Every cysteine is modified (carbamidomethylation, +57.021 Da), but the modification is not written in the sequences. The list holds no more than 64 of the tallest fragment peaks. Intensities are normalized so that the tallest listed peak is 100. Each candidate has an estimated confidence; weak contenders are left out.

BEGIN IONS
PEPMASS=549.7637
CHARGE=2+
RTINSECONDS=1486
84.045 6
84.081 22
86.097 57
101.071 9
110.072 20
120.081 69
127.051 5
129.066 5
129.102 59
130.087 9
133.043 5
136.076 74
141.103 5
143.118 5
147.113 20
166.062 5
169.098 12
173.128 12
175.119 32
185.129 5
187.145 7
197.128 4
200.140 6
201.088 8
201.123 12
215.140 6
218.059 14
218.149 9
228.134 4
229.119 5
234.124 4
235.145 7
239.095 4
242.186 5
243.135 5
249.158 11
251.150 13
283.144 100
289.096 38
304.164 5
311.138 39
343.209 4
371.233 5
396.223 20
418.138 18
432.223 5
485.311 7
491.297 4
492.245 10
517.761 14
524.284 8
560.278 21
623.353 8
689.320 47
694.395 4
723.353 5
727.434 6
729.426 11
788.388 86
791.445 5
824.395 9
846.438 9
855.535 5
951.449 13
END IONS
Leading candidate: FYVEQQER
Match probability: 99%
Calculated mass: 1097.5142 Da; Precursor error: -1.2 ppm; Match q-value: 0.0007; Neutral mass: 1097.513 Da; Stretches of unproven order: none
Fragment ions: 283.144 -> a2, 788.388 -> y6, 136.076 -> immonium Y, 120.081 -> immonium F, 689.320 -> y5, 311.138 -> b2, 175.119 -> y1, 560.278 -> y4, 951.449 -> y7, 201.123 -> internal VE-CO, 101.071 -> immonium Q, 84.045 -> immonium E-H2O, 229.119 -> internal VE, 304.164 -> y2, 432.223 -> y3

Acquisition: Digest: trypsin.